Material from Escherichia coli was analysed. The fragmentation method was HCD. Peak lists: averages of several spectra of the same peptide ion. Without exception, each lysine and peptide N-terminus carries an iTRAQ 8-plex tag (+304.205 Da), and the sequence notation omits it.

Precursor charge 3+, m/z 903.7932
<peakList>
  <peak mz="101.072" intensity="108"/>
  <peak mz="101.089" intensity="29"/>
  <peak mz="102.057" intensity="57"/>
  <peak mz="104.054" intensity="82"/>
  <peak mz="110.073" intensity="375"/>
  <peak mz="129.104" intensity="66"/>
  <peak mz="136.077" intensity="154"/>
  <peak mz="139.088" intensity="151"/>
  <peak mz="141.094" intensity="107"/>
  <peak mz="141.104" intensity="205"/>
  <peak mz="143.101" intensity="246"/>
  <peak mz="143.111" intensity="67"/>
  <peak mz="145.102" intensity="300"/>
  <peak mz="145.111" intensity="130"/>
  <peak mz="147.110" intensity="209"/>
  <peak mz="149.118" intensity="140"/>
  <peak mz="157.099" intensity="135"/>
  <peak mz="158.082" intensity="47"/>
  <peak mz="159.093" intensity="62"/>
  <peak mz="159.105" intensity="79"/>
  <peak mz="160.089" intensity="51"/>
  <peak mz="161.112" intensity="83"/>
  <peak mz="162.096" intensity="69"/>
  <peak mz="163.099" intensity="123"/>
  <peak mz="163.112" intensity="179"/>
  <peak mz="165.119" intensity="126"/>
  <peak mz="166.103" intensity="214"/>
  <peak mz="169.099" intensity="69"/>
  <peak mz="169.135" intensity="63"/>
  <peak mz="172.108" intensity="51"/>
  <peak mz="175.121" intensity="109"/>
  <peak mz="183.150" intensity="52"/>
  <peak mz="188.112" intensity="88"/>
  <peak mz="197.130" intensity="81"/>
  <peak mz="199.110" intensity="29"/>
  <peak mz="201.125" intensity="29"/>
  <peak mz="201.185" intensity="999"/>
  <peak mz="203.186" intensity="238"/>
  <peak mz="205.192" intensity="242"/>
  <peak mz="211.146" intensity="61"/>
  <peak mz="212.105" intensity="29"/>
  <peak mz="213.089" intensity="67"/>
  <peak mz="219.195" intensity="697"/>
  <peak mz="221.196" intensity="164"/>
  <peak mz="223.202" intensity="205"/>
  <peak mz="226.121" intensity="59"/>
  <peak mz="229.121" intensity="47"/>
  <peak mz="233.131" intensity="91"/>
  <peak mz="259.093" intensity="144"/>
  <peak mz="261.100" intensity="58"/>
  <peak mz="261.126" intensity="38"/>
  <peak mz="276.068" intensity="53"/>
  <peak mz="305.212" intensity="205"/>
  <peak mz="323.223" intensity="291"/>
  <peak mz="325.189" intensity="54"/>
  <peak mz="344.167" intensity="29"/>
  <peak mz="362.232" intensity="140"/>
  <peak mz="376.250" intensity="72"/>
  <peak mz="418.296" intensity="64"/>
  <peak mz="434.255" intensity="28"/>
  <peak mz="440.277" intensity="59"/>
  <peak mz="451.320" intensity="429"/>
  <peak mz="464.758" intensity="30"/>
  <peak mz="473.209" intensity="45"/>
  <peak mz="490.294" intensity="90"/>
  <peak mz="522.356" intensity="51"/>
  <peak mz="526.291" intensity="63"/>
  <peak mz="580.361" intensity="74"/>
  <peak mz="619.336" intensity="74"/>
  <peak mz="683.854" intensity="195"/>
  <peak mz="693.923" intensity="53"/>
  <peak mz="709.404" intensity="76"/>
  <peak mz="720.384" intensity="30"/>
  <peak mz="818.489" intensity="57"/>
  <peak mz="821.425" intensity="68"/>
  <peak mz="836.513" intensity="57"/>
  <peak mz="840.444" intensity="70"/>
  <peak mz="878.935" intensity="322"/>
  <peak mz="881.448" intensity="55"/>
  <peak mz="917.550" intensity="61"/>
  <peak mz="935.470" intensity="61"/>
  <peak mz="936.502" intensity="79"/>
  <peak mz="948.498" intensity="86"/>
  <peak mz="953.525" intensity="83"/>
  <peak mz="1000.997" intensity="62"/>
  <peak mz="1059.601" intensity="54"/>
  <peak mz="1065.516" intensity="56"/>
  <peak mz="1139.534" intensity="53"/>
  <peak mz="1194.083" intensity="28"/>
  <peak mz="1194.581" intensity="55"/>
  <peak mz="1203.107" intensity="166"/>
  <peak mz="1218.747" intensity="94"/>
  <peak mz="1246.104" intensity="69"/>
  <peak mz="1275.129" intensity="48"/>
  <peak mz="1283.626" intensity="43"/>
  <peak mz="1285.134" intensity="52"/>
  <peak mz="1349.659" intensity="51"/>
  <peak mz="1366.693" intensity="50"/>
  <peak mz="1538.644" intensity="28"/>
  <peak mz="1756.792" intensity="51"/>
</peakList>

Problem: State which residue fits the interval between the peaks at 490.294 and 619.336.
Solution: gap=129.042; residue=glutamate (E); residue mass=129.043

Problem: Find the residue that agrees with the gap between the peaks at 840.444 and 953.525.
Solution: Gap of 113.081 observed, consistent with residue mass 113.084 for leucine or isoleucine (L/I).

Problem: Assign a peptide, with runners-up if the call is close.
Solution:
#1 GQETLDRFDFQDLMEEK [very high]

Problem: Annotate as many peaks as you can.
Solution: Imm-Q 101.07 | Imm-E 102.06 | Imm-M 104.05 | whole tag 305.21 | b1 362.23 | y1 451.32 | b2 490.29 | y2 580.36 | b3 619.34 | b9^2+ 683.85 | y3 709.40 | b4 720.38 | b11^2+ 821.43 | y4 840.44 | b12^2+ 878.94 | y11^2+ 881.45 | b13^2+ 935.47 | y5-NH3 936.50 | b6 948.50 | y5 953.53 | b14^2+ 1001.00 | b15^2+ 1065.52 | b9-NH3 1349.66 | b9 1366.69